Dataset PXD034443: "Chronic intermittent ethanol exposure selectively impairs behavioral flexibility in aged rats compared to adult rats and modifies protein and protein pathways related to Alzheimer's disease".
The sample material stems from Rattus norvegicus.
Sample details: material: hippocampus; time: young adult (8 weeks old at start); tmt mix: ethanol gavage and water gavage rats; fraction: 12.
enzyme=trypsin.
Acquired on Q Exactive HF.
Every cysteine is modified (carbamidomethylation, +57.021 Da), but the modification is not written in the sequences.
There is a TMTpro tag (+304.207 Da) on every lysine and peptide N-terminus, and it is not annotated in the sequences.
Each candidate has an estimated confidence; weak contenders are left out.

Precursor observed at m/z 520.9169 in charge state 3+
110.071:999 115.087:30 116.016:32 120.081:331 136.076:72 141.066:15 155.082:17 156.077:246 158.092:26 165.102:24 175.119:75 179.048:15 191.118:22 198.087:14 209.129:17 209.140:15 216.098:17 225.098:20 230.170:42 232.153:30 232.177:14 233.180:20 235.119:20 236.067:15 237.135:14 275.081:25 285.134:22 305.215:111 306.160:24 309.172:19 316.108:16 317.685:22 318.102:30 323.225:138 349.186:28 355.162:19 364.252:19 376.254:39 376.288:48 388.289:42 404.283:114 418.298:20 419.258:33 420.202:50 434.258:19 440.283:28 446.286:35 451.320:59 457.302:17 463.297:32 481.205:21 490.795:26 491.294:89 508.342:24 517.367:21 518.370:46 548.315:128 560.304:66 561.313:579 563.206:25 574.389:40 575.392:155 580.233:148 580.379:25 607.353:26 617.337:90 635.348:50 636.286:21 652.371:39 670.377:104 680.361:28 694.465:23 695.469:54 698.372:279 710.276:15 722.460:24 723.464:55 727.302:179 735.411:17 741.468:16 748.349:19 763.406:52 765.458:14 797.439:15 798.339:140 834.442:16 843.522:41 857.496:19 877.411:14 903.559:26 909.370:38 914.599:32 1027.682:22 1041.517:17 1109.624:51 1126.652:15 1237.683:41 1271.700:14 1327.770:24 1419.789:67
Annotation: [(120.081, "imm F"), (158.092, "y1-NH3"), (175.119, "y1"), (305.215, "cleaved tag"), (306.160, "y2"), (420.202, "y3"), (463.297, "a1"), (491.294, "b1"), (548.315, "b2"), (563.206, "y4-NH3"), (580.233, "y4"), (607.353, "a3"), (617.337, "b3-H2O"), (635.348, "b3"), (710.276, "y5-NH3"), (727.302, "y5"), (735.411, "a4"), (763.406, "b4"), (798.339, "y6"), (834.442, "b5"), (909.370, "y7-NH3")]
Peptide call: WGSQAFCNMR
Conf.: 0.99
Calculated mass: 1559.7298 Da
Error: -0.6 ppm
Explained intensity: 27%
Backbone bonds with an ion: 9 of 9
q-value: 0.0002
Protein: Cytoplasmic aconitate hydratase (Aco1, Q63270)
Position in protein: 159-168
Observed mass: 1559.729 Da
Residues whose order the peaks leave open: none